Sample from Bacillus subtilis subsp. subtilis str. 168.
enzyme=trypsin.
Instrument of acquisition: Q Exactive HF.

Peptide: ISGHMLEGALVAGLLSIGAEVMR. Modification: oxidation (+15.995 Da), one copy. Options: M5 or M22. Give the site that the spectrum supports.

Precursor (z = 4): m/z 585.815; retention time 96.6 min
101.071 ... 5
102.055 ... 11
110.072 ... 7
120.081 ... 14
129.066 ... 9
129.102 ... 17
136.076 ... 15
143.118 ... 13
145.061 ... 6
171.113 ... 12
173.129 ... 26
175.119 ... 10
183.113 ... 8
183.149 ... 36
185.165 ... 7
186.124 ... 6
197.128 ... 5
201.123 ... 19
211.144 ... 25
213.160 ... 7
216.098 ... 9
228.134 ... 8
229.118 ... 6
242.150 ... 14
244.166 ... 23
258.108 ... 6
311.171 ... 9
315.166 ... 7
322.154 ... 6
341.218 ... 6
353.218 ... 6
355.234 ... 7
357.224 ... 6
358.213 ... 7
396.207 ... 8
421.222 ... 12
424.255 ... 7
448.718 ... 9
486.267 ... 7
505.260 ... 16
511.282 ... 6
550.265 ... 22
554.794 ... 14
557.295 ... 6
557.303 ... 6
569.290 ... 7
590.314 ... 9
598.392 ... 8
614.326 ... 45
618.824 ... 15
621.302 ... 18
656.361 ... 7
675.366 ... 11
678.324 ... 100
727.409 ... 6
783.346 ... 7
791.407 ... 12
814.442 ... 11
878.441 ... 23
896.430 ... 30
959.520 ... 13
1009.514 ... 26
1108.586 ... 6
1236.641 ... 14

With the modification on M22 there is a fit to y6 at 678.324, b9 at 896.430 and b10 at 1009.514; with it on M5 there is not. Site: M22. Peptide: ISGHMLEGALVAGLLSIGAEVM(+15.99)R.

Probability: 0.99
Annotated peaks: 175.12 [y1], 322.15 [y2], 421.22 [y3], 550.27 [y4], 621.30 [y5], 678.32 [y6], 791.41 [y7], 396.21 [y7²⁺], 878.44 [y8], 201.12 [b2], 896.43 [b9], 448.72 [b9²⁺], 1009.51 [b10], 505.26 [b10²⁺], 1108.59 [b11], 554.79 [b11²⁺], 590.31 [b12²⁺], 1236.64 [b13], 618.82 [b13²⁺], 675.37 [b14²⁺], 357.22 [y3-CH4SO], 486.27 [y4-CH4SO], 557.30 [y5-CH4SO], 614.33 [y6-CH4SO], 727.41 [y7-CH4SO], 814.44 [y8-CH4SO], 183.11 [b2-H2O], 173.13 [a2], 101.07 [int. GA-CO], 129.07 [int. GA], 143.12 [int. VA-CO], 145.06 [int. SG], 171.11 [int. VA], 185.17 [int. LV-CO], 213.16 [int. LV], 228.13 [int. VAG], 229.12 [int. EV], 242.15 [int. GAL], 258.11 [int. EGA], 341.22 [int. GALV], 355.23 [int. ALVA], 102.06 [imm E], 110.07 [imm H]